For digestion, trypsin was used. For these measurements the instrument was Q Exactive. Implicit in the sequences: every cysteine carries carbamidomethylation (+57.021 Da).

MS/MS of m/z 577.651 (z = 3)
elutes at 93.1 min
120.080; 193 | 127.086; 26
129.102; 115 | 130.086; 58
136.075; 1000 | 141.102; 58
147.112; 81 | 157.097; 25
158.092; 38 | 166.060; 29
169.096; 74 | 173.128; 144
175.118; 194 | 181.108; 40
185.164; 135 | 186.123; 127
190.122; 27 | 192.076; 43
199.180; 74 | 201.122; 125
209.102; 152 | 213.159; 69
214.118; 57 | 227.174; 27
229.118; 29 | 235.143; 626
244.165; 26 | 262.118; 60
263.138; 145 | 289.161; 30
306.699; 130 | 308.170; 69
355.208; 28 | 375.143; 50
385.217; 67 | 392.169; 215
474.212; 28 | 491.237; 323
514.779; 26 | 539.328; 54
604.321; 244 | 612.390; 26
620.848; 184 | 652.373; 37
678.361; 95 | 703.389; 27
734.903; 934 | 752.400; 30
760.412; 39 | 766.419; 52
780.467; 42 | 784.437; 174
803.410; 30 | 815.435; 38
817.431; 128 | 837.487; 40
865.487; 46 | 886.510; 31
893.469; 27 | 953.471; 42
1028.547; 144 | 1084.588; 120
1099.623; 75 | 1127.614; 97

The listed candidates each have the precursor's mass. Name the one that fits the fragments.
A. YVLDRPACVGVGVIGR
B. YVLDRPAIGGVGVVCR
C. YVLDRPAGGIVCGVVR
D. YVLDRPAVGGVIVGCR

Answer: D

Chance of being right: 0.99
Fragment assignments:
int. VG-CO 129.102
Imm-Y 136.075
int. PA-CO 141.102
int. VG 157.097
y1-NH3 158.092
int. PA 169.096
y1 175.118
int. VL-CO 185.164
int. LD-CO 201.122
int. VL 213.159
int. VGG 214.118
int. LD 229.118
a2 235.143
b2 263.138
y3-NH3 375.143
int. LDR 385.217
y3 392.169
y4-NH3 474.212
y4 491.237
b10(2+) 514.779
y5 604.321
b12(2+) 620.848
y13(2+) 678.361
y6 703.389
y14(2+) 734.903
y7 760.412
y15(2+) 784.437
b7 815.435
y8 817.431
b10 1028.547
y11 1084.588
a11 1099.623
b11 1127.614